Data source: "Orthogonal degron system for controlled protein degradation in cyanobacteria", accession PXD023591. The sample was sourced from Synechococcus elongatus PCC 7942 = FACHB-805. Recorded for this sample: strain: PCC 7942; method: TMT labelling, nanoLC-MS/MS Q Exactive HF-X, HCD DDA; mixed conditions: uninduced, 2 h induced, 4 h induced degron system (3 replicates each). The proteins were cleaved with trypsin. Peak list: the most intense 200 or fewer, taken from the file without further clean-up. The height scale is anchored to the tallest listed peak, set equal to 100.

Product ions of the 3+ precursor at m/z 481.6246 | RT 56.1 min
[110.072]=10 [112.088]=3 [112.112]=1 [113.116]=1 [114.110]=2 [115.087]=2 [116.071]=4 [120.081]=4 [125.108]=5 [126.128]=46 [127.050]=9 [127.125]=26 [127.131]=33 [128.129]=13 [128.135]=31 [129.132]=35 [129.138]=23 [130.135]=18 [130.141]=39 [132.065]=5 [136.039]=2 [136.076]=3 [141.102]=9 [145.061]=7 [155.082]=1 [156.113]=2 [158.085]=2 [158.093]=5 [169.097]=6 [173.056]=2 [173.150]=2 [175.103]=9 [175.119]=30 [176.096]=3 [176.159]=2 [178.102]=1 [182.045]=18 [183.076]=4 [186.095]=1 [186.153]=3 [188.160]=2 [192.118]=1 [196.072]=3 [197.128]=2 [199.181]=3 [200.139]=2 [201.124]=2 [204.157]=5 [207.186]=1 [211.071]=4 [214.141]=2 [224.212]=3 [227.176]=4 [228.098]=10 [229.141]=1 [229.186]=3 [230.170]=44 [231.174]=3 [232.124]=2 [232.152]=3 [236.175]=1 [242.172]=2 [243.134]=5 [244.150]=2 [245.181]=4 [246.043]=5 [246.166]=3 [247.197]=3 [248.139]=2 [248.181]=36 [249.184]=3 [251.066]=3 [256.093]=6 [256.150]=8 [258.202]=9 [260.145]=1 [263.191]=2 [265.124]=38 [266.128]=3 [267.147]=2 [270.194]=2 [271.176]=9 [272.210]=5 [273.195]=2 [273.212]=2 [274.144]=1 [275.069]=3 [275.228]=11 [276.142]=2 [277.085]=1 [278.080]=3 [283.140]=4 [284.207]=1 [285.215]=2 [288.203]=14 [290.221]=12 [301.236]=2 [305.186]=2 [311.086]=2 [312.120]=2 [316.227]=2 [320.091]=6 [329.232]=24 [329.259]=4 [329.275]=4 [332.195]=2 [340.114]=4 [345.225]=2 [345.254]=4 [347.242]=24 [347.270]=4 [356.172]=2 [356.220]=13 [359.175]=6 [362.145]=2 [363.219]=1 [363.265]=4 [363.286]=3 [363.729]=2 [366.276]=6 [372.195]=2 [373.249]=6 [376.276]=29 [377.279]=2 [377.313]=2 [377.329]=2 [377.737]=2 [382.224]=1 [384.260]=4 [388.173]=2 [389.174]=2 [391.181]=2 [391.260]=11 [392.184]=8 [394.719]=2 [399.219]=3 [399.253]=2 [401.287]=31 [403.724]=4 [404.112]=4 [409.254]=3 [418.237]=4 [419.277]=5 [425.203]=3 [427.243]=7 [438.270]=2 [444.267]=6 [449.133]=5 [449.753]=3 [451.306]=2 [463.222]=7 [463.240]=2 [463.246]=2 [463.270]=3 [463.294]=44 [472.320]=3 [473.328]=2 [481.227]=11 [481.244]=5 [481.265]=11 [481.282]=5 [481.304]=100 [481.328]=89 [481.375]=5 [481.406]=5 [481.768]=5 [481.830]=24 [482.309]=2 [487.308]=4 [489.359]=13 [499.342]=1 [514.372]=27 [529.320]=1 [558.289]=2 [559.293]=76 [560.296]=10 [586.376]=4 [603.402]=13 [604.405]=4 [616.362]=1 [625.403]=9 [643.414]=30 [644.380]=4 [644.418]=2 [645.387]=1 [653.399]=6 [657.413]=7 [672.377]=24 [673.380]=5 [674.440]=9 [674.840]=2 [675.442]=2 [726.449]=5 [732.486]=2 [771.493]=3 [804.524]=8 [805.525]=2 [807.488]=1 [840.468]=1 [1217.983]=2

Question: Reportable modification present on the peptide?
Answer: Yes, a TMT 6/10/11-plex tag on the N-terminus and a TMT 6/10/11-plex tag on K9.

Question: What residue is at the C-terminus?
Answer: Lysine, written K.

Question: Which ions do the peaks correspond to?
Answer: y1 +K(tmt) 376.276, y2 +L 489.359, y2++ 245.181, y3 +N 603.402, y4 +A 674.440, y5 +P 771.493, b2 +(tmt)-VD 444.267, b3 +D 559.293, b4 +I 672.377, b6 +PA 840.468, y3-NH3 586.376, y4-NH3 657.413, y5-NH3++ 377.737, a4 644.380, PAN internal 283.140, tag ion 230.170, tag reporter 126.128, tag reporter 127.125, tag reporter 127.131, tag reporter 128.129, tag reporter 128.135, tag reporter 129.132, tag reporter 129.138, tag reporter 130.135, tag reporter 130.141, tag ion 13C 231.174, y1 13C 377.279, b3 13C 560.296, y3 13C 604.405, a4 13C 645.387, b4 13C 673.380, y4 13C 675.442

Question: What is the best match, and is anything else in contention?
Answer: (tmt)-VDDIPANLK(tmt)
Probability correct: 0.99

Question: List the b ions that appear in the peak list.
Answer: b2, b3, b4 and b6.

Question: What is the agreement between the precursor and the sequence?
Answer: A theoretical m/z of 481.6255 puts the error at -1.8 ppm.

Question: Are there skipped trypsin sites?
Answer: Zero.